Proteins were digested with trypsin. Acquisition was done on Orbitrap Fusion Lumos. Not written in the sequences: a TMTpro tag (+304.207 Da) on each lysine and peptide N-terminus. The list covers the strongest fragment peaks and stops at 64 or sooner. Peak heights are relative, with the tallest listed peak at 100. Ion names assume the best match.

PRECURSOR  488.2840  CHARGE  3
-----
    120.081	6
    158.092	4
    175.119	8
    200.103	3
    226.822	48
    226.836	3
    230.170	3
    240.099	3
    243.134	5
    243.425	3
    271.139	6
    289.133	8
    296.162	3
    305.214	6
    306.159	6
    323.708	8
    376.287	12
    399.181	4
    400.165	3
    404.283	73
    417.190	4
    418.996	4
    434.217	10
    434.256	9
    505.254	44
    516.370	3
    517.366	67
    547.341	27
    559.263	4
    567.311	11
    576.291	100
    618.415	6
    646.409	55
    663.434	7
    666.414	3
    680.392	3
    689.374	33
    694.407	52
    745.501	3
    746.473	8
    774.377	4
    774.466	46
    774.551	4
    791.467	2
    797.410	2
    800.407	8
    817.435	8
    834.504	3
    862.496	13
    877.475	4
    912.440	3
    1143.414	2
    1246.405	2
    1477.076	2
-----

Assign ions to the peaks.
y1 (175.119) | y2 (306.159) | y3 (434.217) | y4 (505.254) | y5 (576.291) | y6 (689.374) | y7 (817.435) | b1 (404.283) | b2 (517.366) | b3 (646.409) | b4 (774.466) | y1-NH3 (158.092) | y2-NH3 (289.133) | y3-NH3 (417.190) | y5-NH3 (559.263) | y7-NH3 (800.407) | a1 (376.287) | a3 (618.415) | a4 (746.473) | int(AQ) (200.103) | int(LE) (243.134) | int(AAQ) (271.139) | whole tag (305.214)

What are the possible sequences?
VLEQIAAQMR (prob. 0.99)

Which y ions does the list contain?
y1, y2, y3, y4, y5, y6 and y7.